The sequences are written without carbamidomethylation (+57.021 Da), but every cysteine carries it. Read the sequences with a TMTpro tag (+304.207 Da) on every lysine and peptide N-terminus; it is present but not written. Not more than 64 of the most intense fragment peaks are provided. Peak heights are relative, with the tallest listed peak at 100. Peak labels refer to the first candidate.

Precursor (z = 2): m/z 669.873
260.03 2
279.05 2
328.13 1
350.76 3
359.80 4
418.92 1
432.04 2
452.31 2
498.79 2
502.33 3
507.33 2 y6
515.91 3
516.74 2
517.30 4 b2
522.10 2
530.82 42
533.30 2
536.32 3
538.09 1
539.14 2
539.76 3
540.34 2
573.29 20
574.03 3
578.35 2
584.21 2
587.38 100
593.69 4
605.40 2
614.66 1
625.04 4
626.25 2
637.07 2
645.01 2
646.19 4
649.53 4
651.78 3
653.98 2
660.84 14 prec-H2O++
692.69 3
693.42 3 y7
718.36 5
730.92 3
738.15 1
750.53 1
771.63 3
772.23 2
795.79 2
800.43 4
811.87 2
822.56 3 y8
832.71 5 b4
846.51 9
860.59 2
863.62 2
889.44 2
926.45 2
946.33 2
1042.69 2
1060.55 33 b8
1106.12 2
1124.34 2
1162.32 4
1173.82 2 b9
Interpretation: LVEWGGGGIF
Posterior probability: 0.99
Alternative assignments: nothing close
Chemical formula: C58[13C]7H96N12[15N]2O16
Calculated mass: 1337.7304 Da
Explained intensity: 19%
From protein: PHD finger protein 1 (Phf1, Q9Z1B8)
Location: 550-559
Species: Mus musculus
Observed mass: 1337.731 Da
Termini: one end was not made by the enzyme
Residues the ladder does not order: L1-V2

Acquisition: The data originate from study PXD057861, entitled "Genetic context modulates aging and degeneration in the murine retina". Material from Mus musculus was analysed. Proteolysis was carried out with trypsin. For these measurements the instrument was Orbitrap Eclipse and fragmentation was done by CID. Expect fragment mass errors of up to 0.5 m/z.